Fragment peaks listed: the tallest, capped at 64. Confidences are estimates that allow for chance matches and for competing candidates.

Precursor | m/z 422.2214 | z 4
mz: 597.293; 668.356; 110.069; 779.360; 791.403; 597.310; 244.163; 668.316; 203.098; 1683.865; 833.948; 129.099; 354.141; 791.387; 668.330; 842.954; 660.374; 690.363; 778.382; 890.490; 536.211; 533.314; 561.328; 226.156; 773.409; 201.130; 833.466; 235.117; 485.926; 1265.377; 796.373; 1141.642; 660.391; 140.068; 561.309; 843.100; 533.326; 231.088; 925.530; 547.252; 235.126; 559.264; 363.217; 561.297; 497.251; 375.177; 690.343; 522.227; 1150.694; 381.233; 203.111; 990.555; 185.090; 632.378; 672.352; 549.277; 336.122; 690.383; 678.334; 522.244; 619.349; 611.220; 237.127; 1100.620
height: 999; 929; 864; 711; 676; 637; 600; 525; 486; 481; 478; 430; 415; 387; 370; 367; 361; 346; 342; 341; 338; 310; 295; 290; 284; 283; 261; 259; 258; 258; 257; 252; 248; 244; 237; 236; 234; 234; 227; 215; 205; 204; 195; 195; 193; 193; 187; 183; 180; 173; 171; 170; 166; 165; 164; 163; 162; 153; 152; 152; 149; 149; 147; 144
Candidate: TEGPHVGLVQASEHPK, 0.99
Mods: none
Matched intensity: 36%
Source protein: Cochlin (COCH, O43405)
Location: 199-214
Marked peaks:
597.293: y5
110.069: imm(H)
779.360: y7-NH3
791.403: b8
244.163: y2
203.098: a2
354.141: internal-SEH
668.330: y6
778.382: y7-H2O
890.490: b9
226.156: y2-H2O
773.409: b8-H2O
485.926: y14³⁺
522.227: b5
990.555: y9-H2O
678.334: b7

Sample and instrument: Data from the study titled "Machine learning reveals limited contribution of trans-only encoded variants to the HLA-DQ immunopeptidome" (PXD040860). The material is from Homo sapiens. Recorded for this sample: run type: fraction series; strain: IHW09043; material: HLA-homozygous B lymphoblastoid cells; medium: RPMI with 15% fetal bovine serum and sodium pyruvate; extract: HLA-DQ-bound peptides (SPVL3 antibody affinity eluate); fraction: RP-HPLC fraction 18. Digestion: none; peptides measured without protease treatment. MS/MS acquired on TripleTOF 5600.